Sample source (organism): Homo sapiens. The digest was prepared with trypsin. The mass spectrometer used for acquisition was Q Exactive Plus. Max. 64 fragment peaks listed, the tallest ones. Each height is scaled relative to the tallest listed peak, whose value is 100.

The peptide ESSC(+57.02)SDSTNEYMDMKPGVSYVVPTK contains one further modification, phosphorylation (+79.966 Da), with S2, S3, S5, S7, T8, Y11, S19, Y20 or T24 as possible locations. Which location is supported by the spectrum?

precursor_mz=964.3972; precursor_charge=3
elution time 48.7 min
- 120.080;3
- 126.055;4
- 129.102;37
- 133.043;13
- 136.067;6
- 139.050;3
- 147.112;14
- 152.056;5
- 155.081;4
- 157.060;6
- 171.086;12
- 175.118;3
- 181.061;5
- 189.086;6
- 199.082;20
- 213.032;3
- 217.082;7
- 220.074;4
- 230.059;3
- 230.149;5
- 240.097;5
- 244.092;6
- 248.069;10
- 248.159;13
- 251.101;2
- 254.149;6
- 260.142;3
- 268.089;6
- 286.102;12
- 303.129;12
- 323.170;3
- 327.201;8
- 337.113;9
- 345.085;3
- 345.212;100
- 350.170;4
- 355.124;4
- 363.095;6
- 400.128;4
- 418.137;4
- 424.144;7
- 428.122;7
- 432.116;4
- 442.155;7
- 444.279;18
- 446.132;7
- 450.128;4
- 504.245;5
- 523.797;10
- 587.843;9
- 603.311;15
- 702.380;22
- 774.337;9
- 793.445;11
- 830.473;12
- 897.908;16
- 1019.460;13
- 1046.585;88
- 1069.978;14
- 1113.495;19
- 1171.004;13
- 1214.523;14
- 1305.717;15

With the modification at Y11, the peptide reads ESSC(+57.02)SDSTNEY(+79.97)MDMKPGVSYVVPTK. Y11, not T8, is consistent with y15(2+) at 897.908 and y17(2+) at 1019.460. The signal assigned to y15(2+) at 897.908, y17(2+) at 1019.460 and y18(2+) at 1069.978 is compatible with Y11 and not with S7. y15(2+) at 897.908, y18(2+) at 1069.978 and y19(2+) at 1113.495 can be explained by Y11 but not by S5.

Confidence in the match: secure, 99%
Peak assignments: 129.102 y1-H2O; 133.043 immonium C(cam); 147.112 y1; 155.081 internal-PG; 189.086 a2; 217.082 b2; 220.074 internal-SC(+57.02)-CO; 230.059 internal-SC(+57.02)-H2O; 230.149 y2-H2O; 244.092 internal-NE; 248.069 internal-SC(+57.02); 248.159 y2; 251.101 internal-SY; 254.149 internal-PGV; 260.142 internal-MK; 286.102 b3-H2O; 303.129 internal-STN; 327.201 y3-H2O; 345.085 internal-C(+57.02)SD-H2O; 345.212 y3; 350.170 internal-VSY; 363.095 internal-C(+57.02)SD; 444.279 y4; 446.132 b4-H2O; 450.128 internal-SC(+57.02)SD; 504.245 internal-PGVSY; 523.797 y10(2+); 587.843 y11(2+); 603.311 internal-PGVSYV; 793.445 y7; 897.908 y15(2+); 1019.460 y17(2+); 1046.585 y10; 1069.978 y18(2+); 1113.495 y19(2+); 1171.004 y20(2+); 1214.523 y21(2+); 1305.717 y12